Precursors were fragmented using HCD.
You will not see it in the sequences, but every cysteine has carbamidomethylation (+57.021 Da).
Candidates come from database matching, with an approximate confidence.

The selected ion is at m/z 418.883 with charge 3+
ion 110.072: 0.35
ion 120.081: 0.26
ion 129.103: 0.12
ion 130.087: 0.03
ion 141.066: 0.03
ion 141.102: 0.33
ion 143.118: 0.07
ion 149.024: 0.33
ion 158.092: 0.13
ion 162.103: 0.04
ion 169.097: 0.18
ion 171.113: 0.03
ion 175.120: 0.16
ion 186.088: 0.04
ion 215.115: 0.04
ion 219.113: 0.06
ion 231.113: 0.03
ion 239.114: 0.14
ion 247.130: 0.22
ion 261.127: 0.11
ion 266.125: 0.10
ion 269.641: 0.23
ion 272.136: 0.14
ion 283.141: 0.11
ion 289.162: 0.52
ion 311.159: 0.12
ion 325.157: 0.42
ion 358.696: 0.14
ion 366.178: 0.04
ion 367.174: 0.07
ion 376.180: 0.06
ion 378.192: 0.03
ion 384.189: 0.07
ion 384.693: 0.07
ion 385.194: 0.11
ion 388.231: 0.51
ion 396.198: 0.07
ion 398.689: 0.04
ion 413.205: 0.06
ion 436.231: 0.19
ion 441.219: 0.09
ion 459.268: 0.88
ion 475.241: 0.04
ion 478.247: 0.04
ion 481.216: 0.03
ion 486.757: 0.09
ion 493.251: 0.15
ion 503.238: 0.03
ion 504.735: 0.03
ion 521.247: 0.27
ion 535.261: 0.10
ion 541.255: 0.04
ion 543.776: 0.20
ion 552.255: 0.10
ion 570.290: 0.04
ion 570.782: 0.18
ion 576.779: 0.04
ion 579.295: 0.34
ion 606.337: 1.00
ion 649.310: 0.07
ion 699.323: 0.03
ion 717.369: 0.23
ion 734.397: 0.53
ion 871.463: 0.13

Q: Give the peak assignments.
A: 110.072 [imm(H)]; 120.081 [imm(F)]; 141.102 [a2]; 143.118 [internal-AV-CO]; 158.092 [y1-NH3]; 169.097 [b2]; 171.113 [internal-AV]; 175.120 [y1]; 186.088 [internal-AN]; 215.115 [y2-NH3]; 219.113 [internal-FA]; 239.114 [internal-TH]; 261.127 [b5++]; 266.125 [internal-HQ]; 272.136 [y3-NH3]; 283.141 [b3]; 289.162 [y3]; 325.157 [b6++]; 366.178 [b4-H2O]; 367.174 [internal-THQ]; 384.189 [b4]; 388.231 [y4]; 398.689 [b7++]; 413.205 [precursor-NH3+++]; 436.231 [y8++]; 459.268 [y5]; 478.247 [y9-NH3++]; 481.216 [internal-NTHQ]; 486.757 [y9++]; 493.251 [a5]; 503.238 [b5-H2O]; 521.247 [b5]; 535.261 [y10-NH3++]; 543.776 [y10++]; 570.290 [y11-H2O++]; 570.782 [y11-NH3++]; 579.295 [y11++]; 606.337 [y6]; 649.310 [b6]; 717.369 [y7-NH3]; 734.397 [y7]; 871.463 [y8]

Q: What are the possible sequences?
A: PANTHQFAVGGR
How sure: 99%
Other contenders: none found

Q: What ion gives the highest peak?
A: The ion observed at m/z 606.337 is y6. It represents the last 6 residues (FAVGGR), charge 1+.